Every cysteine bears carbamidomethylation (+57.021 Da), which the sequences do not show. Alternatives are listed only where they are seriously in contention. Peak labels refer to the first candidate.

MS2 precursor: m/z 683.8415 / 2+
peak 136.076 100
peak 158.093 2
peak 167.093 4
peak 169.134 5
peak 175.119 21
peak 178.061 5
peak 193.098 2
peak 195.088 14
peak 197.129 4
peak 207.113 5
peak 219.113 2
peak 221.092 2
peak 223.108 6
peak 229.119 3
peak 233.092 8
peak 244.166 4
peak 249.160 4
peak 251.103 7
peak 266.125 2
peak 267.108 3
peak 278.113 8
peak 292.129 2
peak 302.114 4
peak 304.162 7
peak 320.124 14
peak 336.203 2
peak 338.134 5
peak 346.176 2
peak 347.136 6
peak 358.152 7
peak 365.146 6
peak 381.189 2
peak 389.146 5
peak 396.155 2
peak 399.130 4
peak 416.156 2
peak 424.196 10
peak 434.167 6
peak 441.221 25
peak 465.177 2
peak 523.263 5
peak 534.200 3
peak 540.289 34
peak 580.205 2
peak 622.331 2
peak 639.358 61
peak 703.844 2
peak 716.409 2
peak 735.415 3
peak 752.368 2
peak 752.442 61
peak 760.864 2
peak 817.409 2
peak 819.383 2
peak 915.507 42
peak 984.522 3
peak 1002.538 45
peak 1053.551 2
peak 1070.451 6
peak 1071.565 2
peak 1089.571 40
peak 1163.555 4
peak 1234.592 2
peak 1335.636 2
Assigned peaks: 136.076 [imm(Y)] | 639.358 [y5] | 752.442 [y6] | 1002.538 [y8] | 915.507 [y7] | 1089.571 [y9] | 540.289 [y4] | 441.221 [y3] | 175.119 [y1] | 320.124 [int YSS-18] | 424.196 [y3-17] | 278.113 [b3] | 233.092 [int YS-18] | 251.103 [int YS] | 304.162 [y2] | 434.167 [b5-18] | 365.146 [b4] | 223.108 [int YS-28] | 347.136 [b4-18] | 338.134 [int YSS] | 523.263 [y4-17] | 984.522 [y8-18] | 267.108 [int HE] | 735.415 [y6-17] | 622.331 [y5-17] | 193.098 [int GY-28] | 1071.565 [y9-18] | 221.092 [int GY] | 336.203 [int VVH] | 158.093 [y1-17]
Ranking:
  GGYSSYIVVHER | 0.99
Monoisotopic mass: 1365.6677 Da; Precursor error: +0.5 ppm; Share of listed intensity explained: 82%; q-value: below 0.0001; Stretches of unproven order: G1-Y3

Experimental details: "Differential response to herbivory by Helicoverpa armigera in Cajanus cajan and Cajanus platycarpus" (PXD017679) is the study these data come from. Material from Cajanus cajan was analysed. Recorded for this sample: material: leaf. Cleavage enzyme: trypsin. Measured on Q Exactive HF.